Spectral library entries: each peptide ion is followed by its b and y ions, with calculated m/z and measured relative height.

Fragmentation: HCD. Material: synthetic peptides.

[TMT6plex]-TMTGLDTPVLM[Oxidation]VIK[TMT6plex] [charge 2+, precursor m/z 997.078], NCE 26
1662.937:3 (y13);
1617.879:11 (b13);
1531.897:7 (y12);
1504.795:7 (b12);
1430.849:7 (y11);
1405.727:5 (b11);
1260.744:10 (y9);
1258.691:11 (b10);
1145.717:46 (y8);
1044.669:31 (y7);
949.486:45 (b7);
848.439:100 (b6);
831.972:2 (y13 2+);
735.464:10 (y4);
733.412:23 (b5);
620.328:9 (b4);
588.428:15 (y3);
563.306:20 (b3);
522.838:1 (y7 2+);
489.360:22 (y2);
462.258:18 (b2);
376.276:57 (y1);
331.218:16 (b1)

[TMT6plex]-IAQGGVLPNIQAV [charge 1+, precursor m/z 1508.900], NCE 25
1391.821:12 (b12);
1320.784:15 (b11);
1192.725:21 (b10);
1166.653:3 (y12);
1095.616:2 (y11);
1079.641:10 (b9);
967.557:3 (y10);
965.598:2 (b8);
868.545:100 (b7);
755.461:28 (b6);
754.446:7 (y7);
656.393:4 (b5);
641.362:16 (y6);
599.371:3 (b4);
542.350:7 (b3);
414.291:3 (b2);
343.254:3 (b1)

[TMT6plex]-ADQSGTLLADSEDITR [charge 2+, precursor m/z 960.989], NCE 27
1746.859:3 (b15);
1645.812:2 (b14);
1532.728:15 (b13);
1505.744:16 (y14);
1417.701:5 (b12);
1377.686:6 (y13);
1290.654:6 (y12);
1233.632:2 (y11);
1201.626:43 (b10);
1132.584:5 (y10);
1086.599:9 (b9);
1019.500:11 (y9);
1015.562:19 (b8);
906.416:13 (y8);
902.478:19 (b7);
835.379:10 (y7);
789.394:12 (b6);
720.352:100 (y6);
689.346:2 (y13 2+);
688.346:6 (b5);
633.320:2 (y5);
631.325:13 (b4);
544.293:19 (b3);
504.278:21 (y4);
416.234:95 (b2);
389.251:66 (y3);
301.207:22 (b1);
276.167:7 (y2);
175.119:23 (y1)

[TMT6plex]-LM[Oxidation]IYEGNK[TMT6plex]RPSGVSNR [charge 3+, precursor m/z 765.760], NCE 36
1061.080:11 (b15 2+);
903.495:17 (y14 2+);
895.480:11 (b5);
846.953:11 (y13 2+);
766.437:94 (b4);
765.421:100 (y12 2+);
716.369:28 (y7);
700.900:44 (y11 2+);
343.254:28 (b1);
175.119:33 (y1)

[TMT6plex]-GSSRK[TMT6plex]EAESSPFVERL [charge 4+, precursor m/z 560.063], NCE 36
861.465:20 (b12 2+);
760.435:60 (y6);
739.404:20 (b10 2+);
663.382:40 (y5);
651.020:40 (y15 3+);
650.683:40 (b14 3+);
607.668:40 (b13 3+);
574.646:100 (b12 3+);
525.623:20 (b11 3+);
516.314:40 (y4);
493.272:80 (b10 3+);
435.251:60 (b8 3+);
380.721:40 (y6 2+);
368.557:60 (b6 3+);
288.203:20 (y2)

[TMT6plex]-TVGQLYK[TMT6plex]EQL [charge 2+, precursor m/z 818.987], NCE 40
1306.757:10 (y9);
1207.688:19 (y8);
1022.608:15 (y6);
909.524:41 (y5);
891.514:37 (b6);
753.440:9 (b9 2+);
746.461:38 (y4);
728.450:61 (b5);
689.411:35 (b8 2+);
624.889:24 (b7 2+);
615.366:87 (b4);
487.308:40 (b3);
430.286:48 (b2);
331.218:100 (b1)

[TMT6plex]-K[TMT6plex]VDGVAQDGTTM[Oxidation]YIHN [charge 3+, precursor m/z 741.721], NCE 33
1271.736:3 (b8);
1028.651:6 (b6);
977.521:12 (b14 2+);
957.613:5 (b5);
952.419:6 (y8);
920.979:26 (b13 2+);
839.448:45 (b12 2+);
801.523:15 (b3);
765.930:41 (b11 2+);
715.406:39 (b10 2+);
664.882:25 (b9 2+);
636.372:74 (b8 2+);
587.428:5 (b1);
578.858:29 (b7 2+);
546.267:5 (y4);
514.829:26 (b6 2+);
479.310:27 (b5 2+);
429.776:13 (b4 2+);
401.265:70 (b3 2+);
383.204:13 (y3);
343.752:6 (b2 2+);
294.218:5 (b1 2+);
270.120:100 (y2);
133.061:4 (y1)

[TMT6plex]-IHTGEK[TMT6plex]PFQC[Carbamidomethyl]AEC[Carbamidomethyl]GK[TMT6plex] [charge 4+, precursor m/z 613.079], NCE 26
1325.618:1 (y9);
953.438:12 (y6);
928.990:35 (b12 2+);
864.469:27 (b11 2+);
841.942:2 (y10 2+);
828.950:17 (b10 2+);
793.408:20 (y5);
767.425:4 (b5);
748.935:37 (b9 2+);
722.370:57 (y4);
692.013:3 (b14 3+);
684.906:23 (b8 2+);
673.006:25 (b13 3+);
663.313:15 (y9 2+);
657.334:4 (y13 3+);
619.662:94 (b12 3+);
611.371:2 (b7 2+);
593.328:100 (y3);
576.648:56 (b11 3+);
562.845:75 (b6 2+);
561.630:2 (y10 3+);
552.969:61 (b10 3+);
541.252:2 (y7 2+);
499.626:39 (b9 3+);
480.313:6 (b2);
477.223:7 (y6 2+);
456.940:10 (b8 3+);
433.297:79 (y2);
407.917:3 (b7 3+);
397.207:4 (y5 2+);
384.216:4 (b5 2+);
376.276:12 (y1);
375.566:9 (b6 3+);
361.689:7 (y4 2+);
343.254:1 (b1);
319.695:2 (b4 2+);
297.168:31 (y3 2+);
291.184:2 (b3 2+)

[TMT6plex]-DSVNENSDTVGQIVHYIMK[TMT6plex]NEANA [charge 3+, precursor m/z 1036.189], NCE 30
1687.834:17 (b14);
1518.794:17 (y11);
1475.681:33 (b12);
1419.725:50 (y10);
1290.601:17 (b10);
1282.666:50 (y9);
1191.533:17 (b9);
1119.603:50 (y8);
1090.485:33 (b8);
1051.024:33 (b17 2+);
1009.041:33 (y16 2+);
1006.519:100 (y7);
994.482:50 (b16 2+);
912.950:50 (b15 2+);
875.478:17 (y6);
774.383:17 (b5);
710.366:67 (y10 2+);
531.298:17 (b3);
345.197:33 (b1)

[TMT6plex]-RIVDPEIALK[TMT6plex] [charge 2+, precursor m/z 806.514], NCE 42
1123.667:1 (b8);
1014.603:1 (y7);
939.546:3 (b6);
899.576:24 (y6);
802.524:2 (y5);
713.451:100 (b4);
673.481:7 (y4);
598.424:9 (b3);
560.397:13 (y3);
499.355:5 (b2);
489.360:15 (y2);
470.277:2 (b6 2+);
386.271:27 (b1);
376.276:32 (y1)